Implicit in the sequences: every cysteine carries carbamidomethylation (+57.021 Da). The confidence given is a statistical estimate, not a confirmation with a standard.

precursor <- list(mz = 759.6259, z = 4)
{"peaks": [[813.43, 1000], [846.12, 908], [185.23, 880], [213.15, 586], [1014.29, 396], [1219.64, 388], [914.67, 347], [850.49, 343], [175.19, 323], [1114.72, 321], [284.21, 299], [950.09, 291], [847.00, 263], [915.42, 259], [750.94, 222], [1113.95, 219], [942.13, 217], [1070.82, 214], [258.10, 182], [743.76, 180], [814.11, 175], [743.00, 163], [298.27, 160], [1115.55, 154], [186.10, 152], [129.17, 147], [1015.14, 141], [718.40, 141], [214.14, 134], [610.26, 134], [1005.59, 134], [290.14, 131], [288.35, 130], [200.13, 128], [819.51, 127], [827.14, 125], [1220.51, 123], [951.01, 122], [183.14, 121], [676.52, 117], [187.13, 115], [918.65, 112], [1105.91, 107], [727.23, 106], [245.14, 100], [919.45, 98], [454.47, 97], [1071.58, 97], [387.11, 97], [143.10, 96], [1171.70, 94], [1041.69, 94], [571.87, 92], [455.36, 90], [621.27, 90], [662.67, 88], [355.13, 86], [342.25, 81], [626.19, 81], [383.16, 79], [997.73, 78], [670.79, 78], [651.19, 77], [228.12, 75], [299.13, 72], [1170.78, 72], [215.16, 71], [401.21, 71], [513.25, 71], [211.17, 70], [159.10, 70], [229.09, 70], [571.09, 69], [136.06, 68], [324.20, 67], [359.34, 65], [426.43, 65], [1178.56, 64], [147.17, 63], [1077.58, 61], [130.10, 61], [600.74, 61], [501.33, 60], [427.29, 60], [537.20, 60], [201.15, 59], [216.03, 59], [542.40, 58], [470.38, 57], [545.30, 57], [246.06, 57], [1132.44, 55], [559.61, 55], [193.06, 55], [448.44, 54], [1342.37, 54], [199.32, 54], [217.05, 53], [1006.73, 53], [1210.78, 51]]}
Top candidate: VLAADEPLSLQAHPSAAQAQEGFEREDR (0.99)
Formula: C129H203N39O46
Error: +0.0 ppm
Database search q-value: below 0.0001
From protein: mannose-6-phosphate isomerase (manA, I7G517)
Location: 87-114
Organism: Mycolicibacterium smegmatis
Stretches of unproven order: V1-L2, P14-A16, A17-G22, F23-E24, R25-E26
Interpreted peaks:
| m/z | ion |
|---|---|
| 175.19 | y1 |
| 185.23 | a2 |
| 213.15 | b2 |
| 284.21 | b3 |
| 288.35 | y4^2+ |
| 290.14 | y2 |
| 355.13 | b4 |
| 401.21 | y3-18 |
| 426.43 | y6^2+ |
| 470.38 | b5 |
| 610.26 | y16^3+ |
| 676.52 | y18^3+ |
| 718.40 | y12^2+ |
| 813.43 | y22^3+ |
| 846.12 | y15^2+ |
| 914.67 | y16^2+ |
| 950.09 | y17^2+ |
| 1014.29 | y18^2+ |
| 1070.82 | y19^2+ |
| 1113.95 | y20^2+ |
| 1170.78 | y21^2+ |

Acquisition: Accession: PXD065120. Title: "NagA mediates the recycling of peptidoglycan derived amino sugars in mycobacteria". Origin (species): Mycolicibacterium smegmatis. Sample conditions: material: whole cells; medium: Middlebrook 7H9; time: mid-exponential phase (OD600 0.8); genotype: wild type. Digestion was done with trypsin. The spectra were recorded on Orbitrap Fusion. Fragment masses are of low resolution, good to about 0.5 m/z.